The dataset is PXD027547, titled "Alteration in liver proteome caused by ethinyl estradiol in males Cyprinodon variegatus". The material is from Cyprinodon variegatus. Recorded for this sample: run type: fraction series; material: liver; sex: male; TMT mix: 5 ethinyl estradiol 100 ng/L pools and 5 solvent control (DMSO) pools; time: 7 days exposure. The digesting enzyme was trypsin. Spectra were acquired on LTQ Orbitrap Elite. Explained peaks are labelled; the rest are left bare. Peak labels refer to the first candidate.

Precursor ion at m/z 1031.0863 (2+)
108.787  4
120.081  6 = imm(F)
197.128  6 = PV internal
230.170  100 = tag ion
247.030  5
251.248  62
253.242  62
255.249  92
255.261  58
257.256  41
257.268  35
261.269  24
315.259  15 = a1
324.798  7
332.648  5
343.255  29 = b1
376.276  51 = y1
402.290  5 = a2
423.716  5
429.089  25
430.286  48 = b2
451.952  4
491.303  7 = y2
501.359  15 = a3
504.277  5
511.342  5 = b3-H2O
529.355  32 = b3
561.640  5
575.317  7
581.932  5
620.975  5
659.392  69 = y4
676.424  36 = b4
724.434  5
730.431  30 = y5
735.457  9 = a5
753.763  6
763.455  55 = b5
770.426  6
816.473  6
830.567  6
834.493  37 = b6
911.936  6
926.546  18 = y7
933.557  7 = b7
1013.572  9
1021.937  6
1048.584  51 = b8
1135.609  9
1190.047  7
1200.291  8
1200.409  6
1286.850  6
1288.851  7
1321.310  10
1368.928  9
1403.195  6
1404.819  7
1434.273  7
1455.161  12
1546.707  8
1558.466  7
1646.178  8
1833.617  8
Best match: (+229.16)-LSVFSAVDSPVAPADK(+229.16) - 99%
Mods: a TMT 6/10/11-plex tag on the N-terminus and a TMT 6/10/11-plex tag on K16; Calculated monoisotopic mass: 2060.1560 Da; Precursor error: +1.0 ppm; Backbone bonds with an ion: 13 of 15; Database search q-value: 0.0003; Protein's organism: Cyprinodon variegatus; Measured neutral mass: 2060.158 Da; Order not shown by the fragments: P10-V11, P13-A14